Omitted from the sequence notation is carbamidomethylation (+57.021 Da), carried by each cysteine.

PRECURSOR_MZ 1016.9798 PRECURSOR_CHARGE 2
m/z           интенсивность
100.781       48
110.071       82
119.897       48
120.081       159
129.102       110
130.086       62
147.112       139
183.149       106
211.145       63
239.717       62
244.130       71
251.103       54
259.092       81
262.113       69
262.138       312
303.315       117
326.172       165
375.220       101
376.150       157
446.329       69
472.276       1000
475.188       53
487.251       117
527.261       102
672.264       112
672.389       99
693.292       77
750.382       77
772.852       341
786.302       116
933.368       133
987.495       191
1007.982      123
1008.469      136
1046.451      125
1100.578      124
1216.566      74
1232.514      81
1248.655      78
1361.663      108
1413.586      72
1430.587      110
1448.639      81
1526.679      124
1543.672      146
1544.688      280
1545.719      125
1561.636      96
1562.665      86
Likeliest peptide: EEFEHNFIGEESLPLDK [99%]
Calculated mass: 2031.9426 Da
Error: +1.2 ppm
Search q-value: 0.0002
Observed mass: 2031.945 Da
Residues whose order the peaks leave open: F3-H5, G9-E10, S12-L13
Fragment assignments:
110.071: imm. H
120.081: imm. F
129.102: y1-H2O
130.086: y1-NH3
147.112: y1
183.149: LP-CO internal
211.145: LP internal
244.130: y2-H2O
259.092: b2
262.138: y2
326.172: PLD internal
375.220: y3
472.276: y4
672.264: b5
672.389: y6
786.302: b6
933.368: b7
987.495: y9
1008.469: p-NH3^2
1046.451: b8
1100.578: y10
1232.514: b10
1430.587: b12-H2O
1543.672: b13-H2O

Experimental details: The digestion used trypsin. Which fragmentation method? HCD.